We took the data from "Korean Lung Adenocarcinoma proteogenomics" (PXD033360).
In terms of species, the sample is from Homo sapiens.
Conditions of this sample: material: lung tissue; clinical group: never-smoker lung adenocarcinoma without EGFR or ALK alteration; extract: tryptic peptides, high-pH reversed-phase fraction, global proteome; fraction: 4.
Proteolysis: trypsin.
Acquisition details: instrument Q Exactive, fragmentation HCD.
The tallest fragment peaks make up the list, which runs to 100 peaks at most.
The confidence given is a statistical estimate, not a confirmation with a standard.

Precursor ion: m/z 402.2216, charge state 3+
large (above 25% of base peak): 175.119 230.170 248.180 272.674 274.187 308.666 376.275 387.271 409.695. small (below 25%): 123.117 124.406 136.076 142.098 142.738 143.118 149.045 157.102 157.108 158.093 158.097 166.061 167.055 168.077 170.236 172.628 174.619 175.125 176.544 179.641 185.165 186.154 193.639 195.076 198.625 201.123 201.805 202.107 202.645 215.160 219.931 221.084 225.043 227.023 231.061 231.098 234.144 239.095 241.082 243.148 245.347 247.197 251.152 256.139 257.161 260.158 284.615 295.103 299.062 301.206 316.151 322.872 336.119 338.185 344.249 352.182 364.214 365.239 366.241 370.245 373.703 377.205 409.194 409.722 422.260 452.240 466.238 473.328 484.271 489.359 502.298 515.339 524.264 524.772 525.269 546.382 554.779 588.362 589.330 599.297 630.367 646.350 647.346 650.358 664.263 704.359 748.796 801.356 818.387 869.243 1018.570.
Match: [TMT6plex]-RDDSDLVR
Confidence in the match: high
Formula: C46[13C]4H86N15[15N]O18
Calculated mass: 1203.6411 Da
Precursor mass error: +1.6 ppm
From protein: Sister chromatid cohesion protein PDS5 homolog B (PDS5B, Q9NTI5)
Position in protein: 1201-1208
Neutral mass: 1203.643 Da
Matched peaks: y1 at 175.119; y2 at 274.187; y3 at 387.271; y4 at 502.298; y5 at 589.330; y6 at 704.359; b1^2 at 193.639; b2^2 at 251.152; b3^2 at 308.666; b4^2 at 352.182; b5 at 818.387; b5^2 at 409.695; b6^2 at 466.238; y1-18 at 157.108; y1-17 at 158.093; y2-17 at 257.161; y3-17 at 370.245; b2-17 at 484.271; b3-17 at 599.297; b5-17 at 801.356; int. DD at 231.061; int. SDL at 316.151; tag ion at 230.170